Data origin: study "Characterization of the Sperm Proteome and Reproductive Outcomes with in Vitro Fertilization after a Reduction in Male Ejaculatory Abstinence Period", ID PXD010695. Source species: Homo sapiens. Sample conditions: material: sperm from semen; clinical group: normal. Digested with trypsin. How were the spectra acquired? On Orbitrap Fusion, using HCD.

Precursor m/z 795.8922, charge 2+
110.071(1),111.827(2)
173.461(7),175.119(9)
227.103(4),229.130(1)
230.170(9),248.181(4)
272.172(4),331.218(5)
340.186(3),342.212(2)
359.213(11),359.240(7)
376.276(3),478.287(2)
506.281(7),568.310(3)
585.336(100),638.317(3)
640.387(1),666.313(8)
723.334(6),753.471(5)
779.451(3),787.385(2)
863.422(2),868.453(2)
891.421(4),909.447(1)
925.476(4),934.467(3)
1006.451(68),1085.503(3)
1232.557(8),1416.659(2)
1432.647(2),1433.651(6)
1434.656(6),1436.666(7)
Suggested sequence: (tmt)-EFC(cam)GPADPEIAR
Reliability: 0.99
Other contenders: -
Formula: C66[13C]4H108N17[15N]O22S; Monoisotopic mass: 1589.7711 Da; Precursor error: -0.8 ppm; Protein's organism: Homo sapiens; Measured neutral mass: 1589.770 Da; Order not shown by the fragments: P5-A6, P8-E9, I10-A11
Peaks accounted for: y1 = 175.12, PE internal = 227.10, y2-NH3 = 229.13, intact tag = 230.17, a1 = 331.22, PEI internal = 340.19, y3-NH3 = 342.21, b1 = 359.21, y3 = 359.24, a2 = 478.29, b2 = 506.28, y5-NH3 = 568.31, y5 = 585.34, a3 = 638.32, b3 = 666.31, b4 = 723.33, parent-NH3^2+ = 787.39, a6 = 863.42, y8 = 868.45, b6 = 891.42, y9 = 925.48, b7 = 1006.45, y10 = 1085.50, b9 = 1232.56, b11 = 1416.66